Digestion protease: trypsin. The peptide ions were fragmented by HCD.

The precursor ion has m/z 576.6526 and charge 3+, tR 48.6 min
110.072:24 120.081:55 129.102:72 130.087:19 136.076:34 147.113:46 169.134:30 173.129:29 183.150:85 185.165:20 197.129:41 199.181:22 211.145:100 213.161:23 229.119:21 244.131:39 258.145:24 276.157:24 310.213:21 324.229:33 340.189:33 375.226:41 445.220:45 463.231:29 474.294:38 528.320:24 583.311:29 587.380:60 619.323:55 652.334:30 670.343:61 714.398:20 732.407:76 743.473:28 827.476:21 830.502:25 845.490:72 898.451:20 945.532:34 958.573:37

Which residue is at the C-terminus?
Lysine, written K.

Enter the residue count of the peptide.
Its length is 16 residues.

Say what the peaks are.
* 129.102 = y1-H2O+
* 130.087 = y1-NH3+
* 147.113 = y1+
* 244.131 = b2+
* 258.145 = y2-H2O+
* 276.157 = y2+
* 340.189 = PLE internal
* 375.226 = y3+
* 474.294 = y4+
* 583.311 = b5+
* 587.380 = y5+
* 619.323 = b12-NH3++
* 652.334 = b6-H2O+
* 670.343 = b6+
* 743.473 = y7+
* 830.502 = y8+
* 898.451 = b8+
* 945.532 = y9+

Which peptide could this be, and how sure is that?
{"KDPLESIDSGVLVVEK": 0.99}

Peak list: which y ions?
y1, y2, y3, y4, y5, y7, y8 and y9.

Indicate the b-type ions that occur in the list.
b2, b5, b6 and b8.

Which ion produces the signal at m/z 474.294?
That's y4+ at m/z 474.294, in other words the last 4 residues (VVEK), charge 1+.